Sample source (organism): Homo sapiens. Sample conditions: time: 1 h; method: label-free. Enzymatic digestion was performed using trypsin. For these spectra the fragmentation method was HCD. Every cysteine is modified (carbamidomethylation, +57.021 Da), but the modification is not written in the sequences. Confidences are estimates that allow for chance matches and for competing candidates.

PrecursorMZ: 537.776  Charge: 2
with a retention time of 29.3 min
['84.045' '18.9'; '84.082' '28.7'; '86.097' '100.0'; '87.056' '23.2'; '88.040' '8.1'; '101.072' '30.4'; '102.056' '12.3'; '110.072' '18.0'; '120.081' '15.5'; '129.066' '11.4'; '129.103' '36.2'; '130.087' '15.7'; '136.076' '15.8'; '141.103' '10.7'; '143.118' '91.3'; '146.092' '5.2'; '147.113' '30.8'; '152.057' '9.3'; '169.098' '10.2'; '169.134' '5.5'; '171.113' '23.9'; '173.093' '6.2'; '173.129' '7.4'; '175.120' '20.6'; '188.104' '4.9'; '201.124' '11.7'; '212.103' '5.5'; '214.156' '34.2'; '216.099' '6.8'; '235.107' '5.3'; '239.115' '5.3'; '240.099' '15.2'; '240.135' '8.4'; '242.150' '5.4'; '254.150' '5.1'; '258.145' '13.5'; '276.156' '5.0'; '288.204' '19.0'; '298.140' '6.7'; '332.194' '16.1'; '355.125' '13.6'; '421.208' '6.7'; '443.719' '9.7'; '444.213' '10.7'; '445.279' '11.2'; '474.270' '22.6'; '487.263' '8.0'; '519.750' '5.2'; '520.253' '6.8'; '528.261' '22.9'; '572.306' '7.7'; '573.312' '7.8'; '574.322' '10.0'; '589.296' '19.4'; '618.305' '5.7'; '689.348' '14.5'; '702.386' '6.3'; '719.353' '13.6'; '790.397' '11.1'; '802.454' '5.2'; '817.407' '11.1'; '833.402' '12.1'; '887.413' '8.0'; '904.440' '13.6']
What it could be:
1) GLNTDELGQK	confident, 99%
Modified residues: none
Chemical formula: C44H75N13O18
Monoisotopic mass: 1073.5353 Da
Backbone bonds with an ion: 7 of 9
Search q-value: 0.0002
Precursor neutral mass: 1073.537 Da
Residues whose order the peaks leave open: G1-L2, G8-Q9
Fragment assignments:
ion	m/z
y1	147.113
y3	332.194
y4	445.279
y5	574.322
y6	689.348
y7	790.397
y8	904.440
b2	171.113
y1-H2O	129.103
y1-NH3	130.087
y2-NH3	258.145
y8-NH3	887.413
y8-H2O++	443.719
y8-NH3++	444.213
a2	143.118
imm(E-H2O)	84.045
imm(K-NH3)	84.082
imm(L/I)	86.097
imm(N)	87.056
imm(D)	88.040
imm(Q)	101.072
imm(E)	102.056